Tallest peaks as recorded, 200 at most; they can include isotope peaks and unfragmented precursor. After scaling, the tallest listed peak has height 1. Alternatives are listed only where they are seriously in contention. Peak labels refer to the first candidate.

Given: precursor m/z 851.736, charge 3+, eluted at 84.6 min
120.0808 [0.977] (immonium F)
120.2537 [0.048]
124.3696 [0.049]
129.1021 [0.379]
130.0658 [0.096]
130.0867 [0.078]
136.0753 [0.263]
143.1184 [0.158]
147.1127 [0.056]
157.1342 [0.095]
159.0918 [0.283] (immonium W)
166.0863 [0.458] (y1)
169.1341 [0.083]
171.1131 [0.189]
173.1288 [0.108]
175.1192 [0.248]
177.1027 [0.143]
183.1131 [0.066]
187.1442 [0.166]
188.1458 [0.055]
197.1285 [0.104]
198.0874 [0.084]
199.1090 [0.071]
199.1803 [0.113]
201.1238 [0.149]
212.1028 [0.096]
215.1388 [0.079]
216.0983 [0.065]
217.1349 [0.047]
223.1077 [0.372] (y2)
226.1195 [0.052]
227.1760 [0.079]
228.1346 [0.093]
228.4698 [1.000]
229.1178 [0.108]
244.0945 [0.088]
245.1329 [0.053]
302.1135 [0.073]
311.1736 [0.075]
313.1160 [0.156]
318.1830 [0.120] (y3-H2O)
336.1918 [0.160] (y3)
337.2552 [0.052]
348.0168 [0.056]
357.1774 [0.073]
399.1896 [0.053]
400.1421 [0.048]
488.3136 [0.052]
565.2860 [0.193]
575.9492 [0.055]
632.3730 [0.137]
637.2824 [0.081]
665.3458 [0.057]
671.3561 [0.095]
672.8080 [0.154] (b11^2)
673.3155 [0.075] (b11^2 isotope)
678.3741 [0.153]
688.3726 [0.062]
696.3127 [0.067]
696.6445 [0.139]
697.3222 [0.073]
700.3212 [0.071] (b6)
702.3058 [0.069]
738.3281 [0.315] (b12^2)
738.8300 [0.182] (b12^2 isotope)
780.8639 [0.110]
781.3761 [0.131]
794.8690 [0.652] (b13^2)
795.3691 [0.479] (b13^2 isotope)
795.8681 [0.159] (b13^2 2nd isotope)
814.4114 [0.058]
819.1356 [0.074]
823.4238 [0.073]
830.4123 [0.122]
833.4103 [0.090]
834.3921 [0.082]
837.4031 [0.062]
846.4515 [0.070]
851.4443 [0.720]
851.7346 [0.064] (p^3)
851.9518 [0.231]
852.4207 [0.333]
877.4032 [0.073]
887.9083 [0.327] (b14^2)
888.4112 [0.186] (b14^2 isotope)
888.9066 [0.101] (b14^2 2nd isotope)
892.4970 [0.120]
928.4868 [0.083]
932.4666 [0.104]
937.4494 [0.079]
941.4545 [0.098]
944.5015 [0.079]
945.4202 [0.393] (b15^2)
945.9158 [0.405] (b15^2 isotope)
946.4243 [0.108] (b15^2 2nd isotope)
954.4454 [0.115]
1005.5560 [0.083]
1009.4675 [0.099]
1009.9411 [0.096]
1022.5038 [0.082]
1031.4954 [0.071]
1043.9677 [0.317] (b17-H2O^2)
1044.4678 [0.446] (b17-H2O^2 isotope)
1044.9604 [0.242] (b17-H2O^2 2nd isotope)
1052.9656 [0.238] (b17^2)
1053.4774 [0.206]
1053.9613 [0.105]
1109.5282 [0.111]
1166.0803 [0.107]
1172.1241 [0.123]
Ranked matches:
1) KEQGQERTEEEMLWDQSILGF, near certain, 99%
Calculated monoisotopic mass: 2552.1853 Da | From protein: Lysine-rich coiled-coil protein 1 (KRCC1, Q9NPI7) | Precursor neutral mass: 2552.186 Da

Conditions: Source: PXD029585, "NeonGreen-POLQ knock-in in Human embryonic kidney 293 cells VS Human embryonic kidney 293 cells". Source organism: Homo sapiens. Conditions of this sample: strain: HEK-293T; material: nuclear extract; extract: mNeonGreen-Trap immunoprecipitation. Protein digestion was performed with trypsin. Fragmentation was carried out by HCD, with Orbitrap Exploris 480 as the instrument.